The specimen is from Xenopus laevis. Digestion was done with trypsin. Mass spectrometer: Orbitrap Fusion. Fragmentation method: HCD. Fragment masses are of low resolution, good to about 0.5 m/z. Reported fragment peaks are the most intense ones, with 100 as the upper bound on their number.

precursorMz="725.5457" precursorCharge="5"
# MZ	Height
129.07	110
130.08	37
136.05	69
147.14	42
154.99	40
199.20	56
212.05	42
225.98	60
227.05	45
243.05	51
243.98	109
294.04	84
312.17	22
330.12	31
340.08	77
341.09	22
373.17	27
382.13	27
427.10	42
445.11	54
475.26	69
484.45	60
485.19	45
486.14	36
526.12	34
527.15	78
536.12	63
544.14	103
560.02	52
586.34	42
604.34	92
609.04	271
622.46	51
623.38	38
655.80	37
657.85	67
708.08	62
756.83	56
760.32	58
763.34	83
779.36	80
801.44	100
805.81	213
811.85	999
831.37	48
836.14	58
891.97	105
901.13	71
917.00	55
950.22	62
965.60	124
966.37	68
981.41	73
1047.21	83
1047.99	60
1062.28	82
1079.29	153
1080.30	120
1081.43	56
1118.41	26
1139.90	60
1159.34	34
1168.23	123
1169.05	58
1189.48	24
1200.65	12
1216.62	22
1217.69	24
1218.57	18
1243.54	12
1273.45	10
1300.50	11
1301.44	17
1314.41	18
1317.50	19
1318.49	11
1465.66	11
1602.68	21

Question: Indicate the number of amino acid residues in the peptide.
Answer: A total of 33 residues.

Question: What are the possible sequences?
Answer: SGNADVYENEIPGGQYTNLHFQAHSMGLGNKFK
How sure: confident

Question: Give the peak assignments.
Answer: 129.07 [y1-H2O]; 136.05 [imm Y]; 147.14 [y1]; 294.04 [y2]; 330.12 [b4]; 382.13 [y7++]; 427.10 [b5-H2O]; 445.11 [b5]; 526.12 [b6-H2O]; 527.15 [b6-NH3]; 536.12 [y4]; 544.14 [b6]; 604.34 [y16-H2O+++]; 763.34 [y7]; 801.44 [y14++]; 811.85 [y22+++]; 836.14 [b8]; 891.97 [y24+++]; 950.22 [b9]; 965.60 [y17++]; 981.41 [y9]; 1047.21 [y18++]; 1062.28 [b10-NH3]; 1079.29 [b10]; 1118.41 [y10]; 1168.23 [y21++]; 1189.48 [y11]; 1216.62 [y22++]; 1317.50 [y12]; 1318.49 [y12 M+1]

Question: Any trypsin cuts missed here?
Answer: 1 (after K31).

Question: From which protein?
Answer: Pyruvate carboxylase (LOC108715122, A0A1L8GCZ4), residues 856 to 888 (shared; other genes: 1).